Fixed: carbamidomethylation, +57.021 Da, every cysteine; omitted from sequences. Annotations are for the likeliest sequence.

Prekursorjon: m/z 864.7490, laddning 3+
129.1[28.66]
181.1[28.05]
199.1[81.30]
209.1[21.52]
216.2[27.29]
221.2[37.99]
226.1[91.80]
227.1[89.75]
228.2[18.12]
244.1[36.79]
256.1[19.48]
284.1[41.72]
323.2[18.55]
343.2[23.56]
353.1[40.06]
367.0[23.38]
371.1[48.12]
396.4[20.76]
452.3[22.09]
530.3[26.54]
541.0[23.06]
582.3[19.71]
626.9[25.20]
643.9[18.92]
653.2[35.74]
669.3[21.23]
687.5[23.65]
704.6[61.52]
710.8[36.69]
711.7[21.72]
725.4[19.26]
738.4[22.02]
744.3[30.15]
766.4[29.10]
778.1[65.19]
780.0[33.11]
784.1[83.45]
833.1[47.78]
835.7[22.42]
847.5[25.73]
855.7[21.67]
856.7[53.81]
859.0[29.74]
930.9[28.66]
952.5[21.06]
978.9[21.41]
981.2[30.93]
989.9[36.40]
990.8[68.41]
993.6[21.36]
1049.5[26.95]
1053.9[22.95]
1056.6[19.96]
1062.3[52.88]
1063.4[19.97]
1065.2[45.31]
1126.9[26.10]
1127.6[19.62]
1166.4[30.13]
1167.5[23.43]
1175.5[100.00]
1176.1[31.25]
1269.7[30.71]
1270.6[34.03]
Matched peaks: 221.2 (y(2)) | 530.3 (y(5)) | 1269.7 (y(11)) | 856.7 (y(15) 2+) | 989.9 (y(18) 2+) | 1062.3 (y(20) 2+) | 1126.9 (y(21) 2+) | 1175.5 (y(22) 2+) | 244.1 (b(2)) | 710.8 (b(14) 2+) | 847.5 (y(15)-H2O 2+) | 226.1 (b(2)-H2O) | 323.2 (b(3)-H2O) | 452.3 (b(4)-H2O) | 1049.5 (b(11)-NH3) | 216.2 (a(2)) | 859.0 (prec-H2O 3+)
Best match: ENPEGSPAVKGEKPFTHEQHTATT
Match confidence: 90%
Alternative assignments: none
Modifications: none
Formula: C111H170N32O40
Monoisotopic mass: 2591.2252 Da
Mass error: -0.0 ppm
Bonds covered: 9 of 23

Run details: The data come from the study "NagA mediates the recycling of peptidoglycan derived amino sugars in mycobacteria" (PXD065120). Derived from Mycolicibacterium smegmatis. Sample conditions: material: whole cells; medium: Middlebrook 7H9; time: mid-exponential phase (OD600 0.8); genotype: nagA deletion mutant. Protease: trypsin. The instrument in this experiment was Orbitrap Fusion. Fragments were measured at unit resolution, so match them within 0.5 m/z.